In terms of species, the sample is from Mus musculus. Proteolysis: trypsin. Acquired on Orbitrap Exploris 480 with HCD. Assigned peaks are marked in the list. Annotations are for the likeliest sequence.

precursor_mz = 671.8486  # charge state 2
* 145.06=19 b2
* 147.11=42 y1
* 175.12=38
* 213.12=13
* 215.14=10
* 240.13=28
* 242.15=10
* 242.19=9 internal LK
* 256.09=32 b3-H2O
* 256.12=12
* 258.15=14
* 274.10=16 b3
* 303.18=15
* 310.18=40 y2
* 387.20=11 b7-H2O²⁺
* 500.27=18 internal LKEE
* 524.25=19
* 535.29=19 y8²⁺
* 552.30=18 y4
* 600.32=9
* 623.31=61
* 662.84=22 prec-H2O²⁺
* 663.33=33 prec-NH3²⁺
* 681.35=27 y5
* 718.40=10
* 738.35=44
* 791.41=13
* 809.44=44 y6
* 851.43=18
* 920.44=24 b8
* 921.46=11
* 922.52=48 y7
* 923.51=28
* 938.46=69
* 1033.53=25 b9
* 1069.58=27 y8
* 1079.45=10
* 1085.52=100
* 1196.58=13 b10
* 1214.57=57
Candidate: GSEFLKEELYK
Reliability: near certain
Also possible: n/a
Molecular formula: C62H95N13O20
Bonds covered: 9 of 10
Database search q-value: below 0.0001
Protein match: Guanine nucleotide exchange factor for Rab-3A (Rab3il1, Q8VDV3)
Location: 76-86
Measured neutral mass: 1341.683 Da
Residues the ladder does not order: G1-S2
Further peaks fit a co-eluting peptide: KEFSIDVGYER (2+), giving 175.12: y1, 258.15: b2, 524.25: y4, 623.31: y5, 738.35: y6, 938.46: y8, 1085.52: y9, 1214.57: y10